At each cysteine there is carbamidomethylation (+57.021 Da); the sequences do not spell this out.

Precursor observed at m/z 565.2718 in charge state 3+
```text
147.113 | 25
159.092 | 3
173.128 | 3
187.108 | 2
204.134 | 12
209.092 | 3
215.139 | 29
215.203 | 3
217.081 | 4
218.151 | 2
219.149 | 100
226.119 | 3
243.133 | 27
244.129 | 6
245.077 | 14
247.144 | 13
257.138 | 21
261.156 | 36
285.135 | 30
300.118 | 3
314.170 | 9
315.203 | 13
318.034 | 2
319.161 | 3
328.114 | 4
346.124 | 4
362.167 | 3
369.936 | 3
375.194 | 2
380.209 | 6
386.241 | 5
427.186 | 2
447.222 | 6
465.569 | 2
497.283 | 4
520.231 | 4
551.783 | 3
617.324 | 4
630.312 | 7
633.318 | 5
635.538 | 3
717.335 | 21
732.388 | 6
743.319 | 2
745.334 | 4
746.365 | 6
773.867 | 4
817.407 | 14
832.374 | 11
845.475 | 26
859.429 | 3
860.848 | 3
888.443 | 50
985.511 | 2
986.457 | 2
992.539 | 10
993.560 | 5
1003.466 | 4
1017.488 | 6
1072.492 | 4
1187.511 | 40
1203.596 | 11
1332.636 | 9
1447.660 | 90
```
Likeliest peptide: FVDETVAVRDDADNK [high]
Elemental formula: C71H112N20O28
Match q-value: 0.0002
Protein: NUC153 domain-containing protein (nol-10, Q19974)
Position in protein: 648-662
Protein's organism: Caenorhabditis elegans
Neutral mass: 1692.794 Da
Ions assigned: 147.113 (y1) | 217.081 (internal-DE-CO) | 219.149 (a2) | 244.129 (y2-NH3) | 245.077 (internal-DE) | 247.144 (b2) | 261.156 (y2) | 328.114 (internal-DET-H2O) | 346.124 (internal-DET) | 362.167 (b3) | 447.222 (y4) | 551.783 (y10 2+) | 717.335 (b13 2+) | 773.867 (y14 2+) | 986.457 (y9-NH3) | 1003.466 (y9) | 1203.596 (y11) | 1332.636 (y12) | 1447.660 (y13)

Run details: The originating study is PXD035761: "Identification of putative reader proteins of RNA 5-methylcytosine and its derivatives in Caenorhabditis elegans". Species: Caenorhabditis elegans. Proteins were digested with trypsin. Recorded on Q Exactive. The software merged each recognised isotope cluster into one peak at charge 1.